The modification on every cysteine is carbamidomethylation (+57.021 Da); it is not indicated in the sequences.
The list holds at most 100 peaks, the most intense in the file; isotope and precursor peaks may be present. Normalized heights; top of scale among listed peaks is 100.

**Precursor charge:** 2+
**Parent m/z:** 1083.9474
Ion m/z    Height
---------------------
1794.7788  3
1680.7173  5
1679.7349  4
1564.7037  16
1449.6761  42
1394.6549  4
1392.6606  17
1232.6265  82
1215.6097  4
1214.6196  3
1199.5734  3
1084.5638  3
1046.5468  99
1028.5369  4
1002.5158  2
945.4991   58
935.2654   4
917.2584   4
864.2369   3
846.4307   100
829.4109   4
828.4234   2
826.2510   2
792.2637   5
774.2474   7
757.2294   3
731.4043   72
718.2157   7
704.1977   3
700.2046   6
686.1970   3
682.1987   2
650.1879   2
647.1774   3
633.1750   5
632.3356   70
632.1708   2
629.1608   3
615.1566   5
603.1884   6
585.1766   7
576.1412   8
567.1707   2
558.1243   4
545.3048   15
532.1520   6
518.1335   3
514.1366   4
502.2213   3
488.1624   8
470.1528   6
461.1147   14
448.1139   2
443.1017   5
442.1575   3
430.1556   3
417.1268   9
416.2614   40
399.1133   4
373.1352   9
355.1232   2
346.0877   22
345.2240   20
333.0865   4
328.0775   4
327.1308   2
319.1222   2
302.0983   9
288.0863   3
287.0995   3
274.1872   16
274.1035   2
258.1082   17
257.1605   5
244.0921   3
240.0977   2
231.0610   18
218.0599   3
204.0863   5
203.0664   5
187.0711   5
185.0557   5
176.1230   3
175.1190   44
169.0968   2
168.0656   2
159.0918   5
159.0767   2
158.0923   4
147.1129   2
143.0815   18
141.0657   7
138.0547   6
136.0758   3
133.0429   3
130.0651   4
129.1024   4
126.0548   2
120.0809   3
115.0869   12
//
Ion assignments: 846.4307 y8, 1046.5468 y10, 1232.6265 y11, 731.4043 y7, 632.3356 y6, 945.4991 y9, 175.1190 y1, 1449.6761 y13, 416.2614 y4, 346.0877 int(DDD), 345.2240 y3, 143.0815 b2, 231.0610 int(DD), 258.1082 b3, 1392.6606 y12, 1564.7037 y14, 274.1872 y2, 545.3048 y5, 461.1147 int(DDDD), 115.0869 a2, 302.0983 int(ADD), 417.1268 int(ADDD), 373.1352 b4, 488.1624 b5, 718.2157 b7, 585.1766 b6-H2O, 603.1884 b6, 470.1528 b5-H2O, 700.2046 b7-H2O, 257.1605 y2-NH3, 159.0918 imm W, 203.0664 int(DD-CO), 187.0711 int(AD), 333.0865 int(DGC), 829.4109 y8-NH3, 1679.7349 y15, 935.2654 b9, 917.2584 b9-H2O, 1028.5369 y10-H2O, 1215.6097 y11-NH3, 158.0923 y1-NH3, 133.0429 imm C(cam), 218.0599 int(GC), 757.2294 b8-H2O, 1214.6196 y11-H2O, 176.1230 y1 isotope, 240.0977 b3-H2O, 355.1232 b4-H2O, 448.1139 int(DDGC), 159.0767 int(AD-CO), 828.4234 y8-H2O
Likeliest peptide: AADDDDDGCWTVDVSEAAVR
Match confidence: 99%
PTMs: only the fixed ones | Theoretical neutral mass: 2165.8808 Da | Precursor mass error: -0.2 ppm | Intensity explained: 84% | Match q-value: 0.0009 | Precursor neutral mass: 2165.880 Da | Specificity: one end was not made by the enzyme | Order not fixed by the main ion series: none

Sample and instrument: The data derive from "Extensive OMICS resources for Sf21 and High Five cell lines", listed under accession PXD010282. The study covers Spodoptera frugiperda and Trichoplusia ni. Sample conditions: strain: Sf21; material: cells; extract: tryptic peptides, high pH reversed-phase prefractionated; method: MaxQuant Andromeda peak list, HCD FTMS. Protease for the digest: trypsin. Fragment peaks have been charge-reduced to 1+ wherever their charge could be determined.